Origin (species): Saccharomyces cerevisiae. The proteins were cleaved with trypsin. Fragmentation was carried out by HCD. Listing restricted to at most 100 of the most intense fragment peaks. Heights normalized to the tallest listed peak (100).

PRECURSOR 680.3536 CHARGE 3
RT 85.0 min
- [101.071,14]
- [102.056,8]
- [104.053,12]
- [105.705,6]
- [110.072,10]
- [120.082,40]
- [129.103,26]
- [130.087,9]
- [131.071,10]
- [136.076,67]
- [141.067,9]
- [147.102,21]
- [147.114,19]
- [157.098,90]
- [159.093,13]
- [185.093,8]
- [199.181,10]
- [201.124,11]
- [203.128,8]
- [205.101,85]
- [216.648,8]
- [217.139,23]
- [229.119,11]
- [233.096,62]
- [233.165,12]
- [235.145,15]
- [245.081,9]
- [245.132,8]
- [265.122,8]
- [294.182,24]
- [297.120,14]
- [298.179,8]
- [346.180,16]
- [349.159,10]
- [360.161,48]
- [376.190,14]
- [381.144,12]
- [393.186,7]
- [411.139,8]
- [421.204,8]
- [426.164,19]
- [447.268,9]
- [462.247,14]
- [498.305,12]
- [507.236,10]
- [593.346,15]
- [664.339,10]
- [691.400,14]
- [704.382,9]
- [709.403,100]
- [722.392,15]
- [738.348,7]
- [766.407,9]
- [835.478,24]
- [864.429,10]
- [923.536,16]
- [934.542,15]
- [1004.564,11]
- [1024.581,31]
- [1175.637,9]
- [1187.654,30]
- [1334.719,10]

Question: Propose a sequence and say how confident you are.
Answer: TMLMDLFYTTIPNHLTK (firm)

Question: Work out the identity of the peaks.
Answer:
  147.114 y1
  498.305 y4
  709.403 y6
  923.536 y8
  1024.581 y9
  1187.654 y10
  1334.719 y11
  233.096 b2
  346.180 b3
  129.103 y1-H2O
  130.087 y1-NH3
  691.400 y6-H2O
  205.101 a2
  201.124 int(DL-CO)
  217.139 int(ML-CO)
  229.119 int(DL)
  245.132 int(ML)
  360.161 int(LMD)
  376.190 int(DLF)
  462.247 int(IPNH)
  104.053 imm M
  110.072 imm H
  120.082 imm F
  136.076 imm Y

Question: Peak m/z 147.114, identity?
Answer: At m/z 147.114 the ion is y1, which denotes the last residue (K), charge 1+.

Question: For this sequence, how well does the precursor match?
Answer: +6.0 ppm, based on a calculated m/z of 680.3495.

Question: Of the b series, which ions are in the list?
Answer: b2 and b3.